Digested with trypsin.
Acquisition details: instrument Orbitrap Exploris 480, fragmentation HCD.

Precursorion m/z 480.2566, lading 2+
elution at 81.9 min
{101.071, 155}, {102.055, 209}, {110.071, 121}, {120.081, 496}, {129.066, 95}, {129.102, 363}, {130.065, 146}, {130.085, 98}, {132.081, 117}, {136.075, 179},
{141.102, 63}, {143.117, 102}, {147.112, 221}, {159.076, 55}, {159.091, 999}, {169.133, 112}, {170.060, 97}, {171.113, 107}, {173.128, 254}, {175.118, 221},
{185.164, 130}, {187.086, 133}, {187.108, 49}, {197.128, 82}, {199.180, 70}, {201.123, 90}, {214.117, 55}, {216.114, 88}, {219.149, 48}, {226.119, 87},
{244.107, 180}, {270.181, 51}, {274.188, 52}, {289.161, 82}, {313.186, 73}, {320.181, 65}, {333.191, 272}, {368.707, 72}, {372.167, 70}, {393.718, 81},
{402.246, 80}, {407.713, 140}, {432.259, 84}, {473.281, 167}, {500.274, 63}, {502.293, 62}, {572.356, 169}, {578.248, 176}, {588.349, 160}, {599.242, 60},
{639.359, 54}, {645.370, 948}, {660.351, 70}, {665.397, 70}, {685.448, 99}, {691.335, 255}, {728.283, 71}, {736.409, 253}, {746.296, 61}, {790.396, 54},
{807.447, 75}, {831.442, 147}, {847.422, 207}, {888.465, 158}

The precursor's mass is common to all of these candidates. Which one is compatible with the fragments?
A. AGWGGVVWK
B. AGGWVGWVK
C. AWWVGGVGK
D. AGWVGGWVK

A, i.e. AGWGGVVWK. b and y ions matched to peaks: 9 for A, 7 for B, 2 for C and 6 for D.

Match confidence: confident
Interpreted peaks: y1 = 147.112, y2 = 333.191, y3 = 432.259, y5 = 588.349, y6 = 645.370, y7 = 831.442, y8 = 888.465, b2 = 129.066, b4 = 372.167, y1-H2O = 129.102, y1-NH3 = 130.085, y7-NH3^2+ = 407.713, a2 = 101.071, internal GGV = 214.117, internal GGVV = 313.186, Imm-W = 159.091